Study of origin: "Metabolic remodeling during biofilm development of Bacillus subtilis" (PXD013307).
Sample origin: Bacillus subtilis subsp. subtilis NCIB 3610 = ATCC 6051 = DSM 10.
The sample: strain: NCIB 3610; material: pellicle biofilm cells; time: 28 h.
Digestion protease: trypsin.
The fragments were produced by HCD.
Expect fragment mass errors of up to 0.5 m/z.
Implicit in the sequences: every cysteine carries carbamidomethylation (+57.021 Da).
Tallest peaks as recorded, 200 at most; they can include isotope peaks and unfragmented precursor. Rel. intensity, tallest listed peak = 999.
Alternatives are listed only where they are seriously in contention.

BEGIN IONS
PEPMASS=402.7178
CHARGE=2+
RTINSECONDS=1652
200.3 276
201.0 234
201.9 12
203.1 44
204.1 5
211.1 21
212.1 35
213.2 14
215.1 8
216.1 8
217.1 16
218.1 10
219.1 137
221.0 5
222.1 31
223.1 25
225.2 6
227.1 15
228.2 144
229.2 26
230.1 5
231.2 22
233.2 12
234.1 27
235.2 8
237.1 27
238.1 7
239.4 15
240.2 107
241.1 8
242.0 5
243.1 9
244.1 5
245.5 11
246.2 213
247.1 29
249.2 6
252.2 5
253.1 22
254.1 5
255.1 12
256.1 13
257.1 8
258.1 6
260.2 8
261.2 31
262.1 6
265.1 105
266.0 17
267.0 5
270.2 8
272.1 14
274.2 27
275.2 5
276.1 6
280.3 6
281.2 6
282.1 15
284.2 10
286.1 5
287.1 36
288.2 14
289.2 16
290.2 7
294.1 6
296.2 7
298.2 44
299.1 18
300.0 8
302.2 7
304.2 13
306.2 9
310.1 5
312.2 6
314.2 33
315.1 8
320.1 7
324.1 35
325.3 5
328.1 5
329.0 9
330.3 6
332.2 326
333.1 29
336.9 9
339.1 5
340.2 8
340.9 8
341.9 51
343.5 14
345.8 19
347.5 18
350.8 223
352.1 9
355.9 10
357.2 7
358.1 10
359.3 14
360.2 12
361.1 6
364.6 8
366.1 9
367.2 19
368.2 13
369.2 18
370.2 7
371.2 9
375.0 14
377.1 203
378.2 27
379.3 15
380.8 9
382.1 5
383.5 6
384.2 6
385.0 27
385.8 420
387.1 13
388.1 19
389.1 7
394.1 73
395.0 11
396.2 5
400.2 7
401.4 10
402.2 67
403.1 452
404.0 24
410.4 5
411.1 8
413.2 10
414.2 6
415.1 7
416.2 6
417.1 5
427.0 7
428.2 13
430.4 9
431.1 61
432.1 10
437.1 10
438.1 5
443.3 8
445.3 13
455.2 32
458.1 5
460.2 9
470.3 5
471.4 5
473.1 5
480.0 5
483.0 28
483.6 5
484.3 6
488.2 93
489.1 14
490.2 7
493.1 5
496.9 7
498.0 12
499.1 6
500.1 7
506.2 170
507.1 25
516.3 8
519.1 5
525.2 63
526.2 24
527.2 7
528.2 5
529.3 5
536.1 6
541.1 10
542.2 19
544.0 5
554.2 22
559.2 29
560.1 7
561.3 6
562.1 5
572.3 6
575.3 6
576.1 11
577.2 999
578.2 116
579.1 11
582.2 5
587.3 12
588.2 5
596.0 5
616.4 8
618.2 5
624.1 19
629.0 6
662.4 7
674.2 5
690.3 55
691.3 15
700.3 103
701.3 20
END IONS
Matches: {"NIAEMVK": 0.95}
Modifications: none
Molecular formula: C34H61N9O11S
Precursor error: -0.1 ppm
Share of listed intensity explained: 31%
Bond coverage: 5 of 6
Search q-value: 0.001
Organism: Bacillus subtilis
Neutral mass: 803.421 Da
Residues whose order the peaks leave open: V6-K7
Explained peaks: b2-NH3 211.1; b2 or y2-H2O 228.2; y2 246.2; y3 377.1; y3 M+1 378.2; y4-H2O 488.2; y4-H2O M+1 489.1; y4 506.2; y4 M+1 507.1; y5 577.2; y5 M+1 578.2; y6 690.3; y6 M+1 691.3